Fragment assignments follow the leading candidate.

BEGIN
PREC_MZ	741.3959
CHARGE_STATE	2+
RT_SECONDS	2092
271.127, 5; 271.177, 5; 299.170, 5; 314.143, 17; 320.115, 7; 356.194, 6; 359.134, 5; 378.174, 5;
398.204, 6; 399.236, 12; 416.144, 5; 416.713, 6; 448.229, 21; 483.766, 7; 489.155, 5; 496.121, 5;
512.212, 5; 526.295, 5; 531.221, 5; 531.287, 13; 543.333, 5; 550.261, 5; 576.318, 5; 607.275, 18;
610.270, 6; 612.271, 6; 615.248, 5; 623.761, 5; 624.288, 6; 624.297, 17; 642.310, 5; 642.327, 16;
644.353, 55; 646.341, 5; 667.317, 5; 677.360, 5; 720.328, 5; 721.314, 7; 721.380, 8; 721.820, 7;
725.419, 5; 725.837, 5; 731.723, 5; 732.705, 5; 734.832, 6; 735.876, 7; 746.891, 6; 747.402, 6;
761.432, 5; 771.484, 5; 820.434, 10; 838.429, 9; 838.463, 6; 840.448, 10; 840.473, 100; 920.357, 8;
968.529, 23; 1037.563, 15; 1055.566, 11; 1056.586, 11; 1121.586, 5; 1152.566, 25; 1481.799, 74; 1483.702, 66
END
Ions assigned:
448.23  y3
644.35  y5
840.47  y7
968.53  y8
1055.57  y9
677.36  y12^2
314.14  b4
642.33  b7
838.43  b9
1121.59  b12
725.42  y6-18
1037.56  y9-18
576.32  y10-17^2
820.43  b9-18
299.17  int. GQL
356.19  int. GGQL
Assignment: AGGQLSQPVPVSWR (confidence 99%)
PTMs: none
Chemical formula: C66H104N20O19
Theoretical neutral mass: 1480.7787 Da
Precursor mass error: -1.0 ppm
Share of listed intensity explained: 40%
Bond coverage: 8 of 13
Specificity: one end was not made by the enzyme
Stretches of unproven order: A1-G2, G3-Q4, P8-V9, P10-V11, W13-R14

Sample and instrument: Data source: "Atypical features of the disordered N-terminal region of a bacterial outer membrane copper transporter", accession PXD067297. Taxon: Caulobacter vibrioides NA1000. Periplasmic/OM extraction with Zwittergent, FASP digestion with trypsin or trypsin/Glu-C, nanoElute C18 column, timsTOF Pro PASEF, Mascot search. Sample details: strain: NA1000; medium: PYE. Protein digestion was performed with trypsin. Instrument for these spectra: timsTOF Pro.